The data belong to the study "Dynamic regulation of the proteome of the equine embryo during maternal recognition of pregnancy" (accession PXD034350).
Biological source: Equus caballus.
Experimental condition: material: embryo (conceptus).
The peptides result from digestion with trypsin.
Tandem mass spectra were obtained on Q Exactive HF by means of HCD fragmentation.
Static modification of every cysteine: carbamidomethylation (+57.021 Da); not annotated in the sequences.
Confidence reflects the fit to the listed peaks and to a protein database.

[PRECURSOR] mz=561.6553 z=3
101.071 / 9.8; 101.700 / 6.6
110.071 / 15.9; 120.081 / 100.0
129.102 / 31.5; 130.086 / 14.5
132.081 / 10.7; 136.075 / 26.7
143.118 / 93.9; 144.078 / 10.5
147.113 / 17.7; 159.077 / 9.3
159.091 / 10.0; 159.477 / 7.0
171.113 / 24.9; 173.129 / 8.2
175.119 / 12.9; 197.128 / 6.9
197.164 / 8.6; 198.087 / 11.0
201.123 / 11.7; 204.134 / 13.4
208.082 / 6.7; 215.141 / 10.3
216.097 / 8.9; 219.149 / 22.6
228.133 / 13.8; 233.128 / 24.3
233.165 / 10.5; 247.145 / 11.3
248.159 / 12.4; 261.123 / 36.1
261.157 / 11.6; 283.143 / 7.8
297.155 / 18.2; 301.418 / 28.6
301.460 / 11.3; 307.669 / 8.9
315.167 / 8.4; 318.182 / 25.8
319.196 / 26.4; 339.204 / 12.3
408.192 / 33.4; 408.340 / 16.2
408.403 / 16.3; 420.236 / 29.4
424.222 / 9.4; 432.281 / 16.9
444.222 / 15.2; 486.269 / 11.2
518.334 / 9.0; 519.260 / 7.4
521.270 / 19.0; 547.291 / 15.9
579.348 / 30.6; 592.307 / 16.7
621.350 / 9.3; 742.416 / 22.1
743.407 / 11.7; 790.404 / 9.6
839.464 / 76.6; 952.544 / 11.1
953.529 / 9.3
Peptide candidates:
* GIFVQSVLPYFIATK - very high
Mods: none
Formula: C83H127N17O20
Share of listed intensity explained: 69%
Cleavages seen: 10 of 14
From protein: Very-long-chain 3-oxoacyl-CoA reductase (HSD17B12, A0A9L0SMX9)
Organism: Equus caballus
Observed mass: 1681.944 Da
Residues whose order the peaks leave open: G1-I2, V4-V7
Annotation:
  147.11 y1
  248.16 y2
  319.20 y3
  432.28 y4
  579.35 y5
  742.42 y6
  839.46 y7
  420.24 y7(2+)
  952.54 y8
  171.11 b2
  318.18 b3
  129.10 y1-H2O
  130.09 y1-NH3
  143.12 a2
  198.09 QS-H2O internal
  216.10 QS internal
  219.15 FV-CO internal
  228.13 VQ internal
  233.13 PY-CO internal
  233.17 IF-CO internal
  247.15 FV internal
  261.12 PY internal
  261.16 IF internal
  297.16 VQS-H2O internal
  315.17 VQS internal
  408.19 PYF internal
  424.22 YFI internal
  592.31 PYFIA internal
  101.07 imm(Q)
  120.08 imm(F)
  136.08 imm(Y)